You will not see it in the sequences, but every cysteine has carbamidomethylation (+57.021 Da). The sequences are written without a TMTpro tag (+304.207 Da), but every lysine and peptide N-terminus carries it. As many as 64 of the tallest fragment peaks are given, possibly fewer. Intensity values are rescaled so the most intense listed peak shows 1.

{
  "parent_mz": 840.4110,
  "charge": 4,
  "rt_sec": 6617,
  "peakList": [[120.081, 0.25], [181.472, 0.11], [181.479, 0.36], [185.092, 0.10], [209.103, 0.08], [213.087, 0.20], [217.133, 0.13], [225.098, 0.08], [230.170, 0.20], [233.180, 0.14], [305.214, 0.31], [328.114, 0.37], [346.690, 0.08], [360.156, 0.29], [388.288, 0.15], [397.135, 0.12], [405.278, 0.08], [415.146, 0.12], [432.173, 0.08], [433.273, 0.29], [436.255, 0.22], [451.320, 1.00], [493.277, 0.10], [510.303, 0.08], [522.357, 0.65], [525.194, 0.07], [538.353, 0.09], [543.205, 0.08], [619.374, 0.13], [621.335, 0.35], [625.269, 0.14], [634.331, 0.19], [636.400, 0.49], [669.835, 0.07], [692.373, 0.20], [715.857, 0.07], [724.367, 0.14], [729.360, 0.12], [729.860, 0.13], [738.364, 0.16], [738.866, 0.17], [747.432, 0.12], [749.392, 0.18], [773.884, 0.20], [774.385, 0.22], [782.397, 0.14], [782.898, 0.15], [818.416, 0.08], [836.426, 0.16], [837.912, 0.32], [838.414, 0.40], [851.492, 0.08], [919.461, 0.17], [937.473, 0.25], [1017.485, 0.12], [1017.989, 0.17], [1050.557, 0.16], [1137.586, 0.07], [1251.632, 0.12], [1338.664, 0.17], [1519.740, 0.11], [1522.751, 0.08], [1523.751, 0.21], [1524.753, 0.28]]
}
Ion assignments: 120.081 immonium F, 185.092 int(PD-CO), 209.103 int(HA), 213.087 int(PD), 225.098 int(SH), 305.214 tag ion, 328.114 int(PDD), 360.156 int(PFD), 415.146 int(PDDS), 436.255 b1, 451.320 y1, 493.277 b2, 522.357 y2, 543.205 int(PDDSQ), 619.374 y3-NH3, 621.335 b3, 636.400 y3, 692.373 b4, 729.360 b12-H2O²⁺, 729.860 b12-H2O²⁺ 13C, 738.364 b12²⁺, 738.866 b12²⁺ 13C, 747.432 y4-NH3, 749.392 b5, 773.884 b13²⁺, 774.385 b13²⁺ 13C, 818.416 b6-H2O, 836.426 b6, 837.912 b14²⁺, 838.414 b14²⁺ 13C, 851.492 y5, 919.461 b7-H2O, 937.473 b7, 1017.485 b17²⁺, 1017.989 b17²⁺ 13C, 1050.557 b8, 1137.586 b9, 1251.632 b10, 1338.664 b11
Proposed peptide: MGQAGSTISNSHAQPFDFPDDSQNAK
Certainty: 99%
Modifications: only the fixed ones | Monoisotopic mass: 3357.6181 Da | Precursor error: -1.0 ppm | Intensity explained: 71% | Source protein: Gap junction alpha-1 protein (Gja1, P23242) | Protein positions: 320-345 | Taxon: Mus musculus

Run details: The study covers Homo sapiens and Mus musculus. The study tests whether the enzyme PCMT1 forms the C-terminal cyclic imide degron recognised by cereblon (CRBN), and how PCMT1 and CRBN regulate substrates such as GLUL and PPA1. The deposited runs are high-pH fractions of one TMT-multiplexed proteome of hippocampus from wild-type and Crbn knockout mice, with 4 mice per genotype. Protein digestion was performed with trypsin. Note that the data were acquired on Orbitrap Eclipse with HCD fragmentation.